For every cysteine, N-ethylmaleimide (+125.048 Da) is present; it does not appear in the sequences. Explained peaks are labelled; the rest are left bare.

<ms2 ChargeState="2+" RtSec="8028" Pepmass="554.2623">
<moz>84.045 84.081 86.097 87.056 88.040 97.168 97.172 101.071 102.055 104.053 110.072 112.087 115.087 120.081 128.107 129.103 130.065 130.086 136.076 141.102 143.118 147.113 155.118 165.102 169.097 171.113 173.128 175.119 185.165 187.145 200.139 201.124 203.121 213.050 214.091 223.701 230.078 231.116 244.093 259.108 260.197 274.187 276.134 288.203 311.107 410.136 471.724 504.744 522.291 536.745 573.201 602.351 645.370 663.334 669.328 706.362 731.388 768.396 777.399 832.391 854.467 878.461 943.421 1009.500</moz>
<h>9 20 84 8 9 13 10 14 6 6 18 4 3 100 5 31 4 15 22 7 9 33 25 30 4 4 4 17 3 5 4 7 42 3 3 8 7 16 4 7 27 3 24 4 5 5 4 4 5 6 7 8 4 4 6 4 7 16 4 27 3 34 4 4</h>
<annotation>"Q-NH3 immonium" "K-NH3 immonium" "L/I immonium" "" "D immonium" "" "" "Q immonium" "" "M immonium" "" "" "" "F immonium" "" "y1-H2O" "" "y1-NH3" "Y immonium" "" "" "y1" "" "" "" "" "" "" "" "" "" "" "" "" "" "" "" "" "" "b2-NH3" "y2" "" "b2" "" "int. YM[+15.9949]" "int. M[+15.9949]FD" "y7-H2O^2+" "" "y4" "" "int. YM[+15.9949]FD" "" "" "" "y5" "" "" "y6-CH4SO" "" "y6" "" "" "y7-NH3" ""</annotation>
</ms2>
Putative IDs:
  FQYM[+15.9949]FDIK, almost certain, 99%
Calculated mass: 1106.5107 Da
Bond coverage: 5 of 7
Organism: Drosophila melanogaster
Precursor neutral mass: 1106.510 Da
Apparently also in the isolation window: VMFEVQDLK, 2+, precursor 554.79. Ions: b2 231.116, y5 602.351, y6 731.388, y7 878.461, y8 1009.500

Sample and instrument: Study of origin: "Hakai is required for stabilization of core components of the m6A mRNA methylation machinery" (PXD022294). The sample comes from Drosophila melanogaster. Sample details: strain: S2R+; material: cells; genotype: control knockdown (lacZ dsRNA). The enzyme used for digestion was trypsin. For these measurements the instrument was Q Exactive Plus and fragmentation was done by HCD.